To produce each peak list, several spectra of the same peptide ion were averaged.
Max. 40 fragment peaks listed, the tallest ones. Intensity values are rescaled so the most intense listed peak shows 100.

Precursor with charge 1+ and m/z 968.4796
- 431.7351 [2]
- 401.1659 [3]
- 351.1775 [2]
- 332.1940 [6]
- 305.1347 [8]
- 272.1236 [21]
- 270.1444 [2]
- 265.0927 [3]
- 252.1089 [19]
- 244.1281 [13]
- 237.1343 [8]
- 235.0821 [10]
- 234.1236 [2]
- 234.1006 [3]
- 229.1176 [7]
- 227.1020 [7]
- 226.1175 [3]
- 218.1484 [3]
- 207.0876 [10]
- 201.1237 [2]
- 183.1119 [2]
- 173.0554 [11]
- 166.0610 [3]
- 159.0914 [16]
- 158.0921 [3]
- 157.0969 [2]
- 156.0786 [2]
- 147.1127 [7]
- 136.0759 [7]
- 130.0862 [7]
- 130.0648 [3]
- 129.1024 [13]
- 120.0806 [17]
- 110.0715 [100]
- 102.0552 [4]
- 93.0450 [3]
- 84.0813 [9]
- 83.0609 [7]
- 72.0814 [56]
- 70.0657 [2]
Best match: DGVEVHNAK [confident]
PTMs: none
Theoretical neutral mass: 967.4723 Da
Bonds covered: 6 of 8
Matched peaks: 110.0715 [imm. H], 72.0814 [imm. V], 272.1236 [b3], 252.1089 [internal-HN], 129.1024 [y1-H2O], 244.1281 [a3], 173.0554 [b2], 84.0813 [imm. K-NH3], 237.1343 [internal-VH], 147.1127 [y1], 229.1176 [internal-VE], 332.1940 [y3], 102.0552 [imm. E], 401.1659 [b4], 218.1484 [y2], 351.1775 [internal-VHN], 157.0969 [internal-GV], 201.1237 [internal-VE-CO]

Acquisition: Ions fragmented via HCD.